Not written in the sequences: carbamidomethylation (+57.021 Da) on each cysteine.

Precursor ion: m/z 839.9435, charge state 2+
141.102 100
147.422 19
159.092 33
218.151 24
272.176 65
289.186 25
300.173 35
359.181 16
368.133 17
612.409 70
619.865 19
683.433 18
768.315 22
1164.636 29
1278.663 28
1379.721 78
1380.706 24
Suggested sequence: unknown
Precursor neutral mass: 1677.872 Da

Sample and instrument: Species in the dataset: Spodoptera frugiperda and Trichoplusia ni. The sample: strain: High Five; material: cells; extract: tryptic peptides, high pH reversed-phase prefractionated; method: MaxQuant Andromeda peak list, HCD FTMS. Proteins were proteolysed with trypsin. Multiply charged fragments may be listed at their singly charged m/z, since the data were charge-deconvoluted.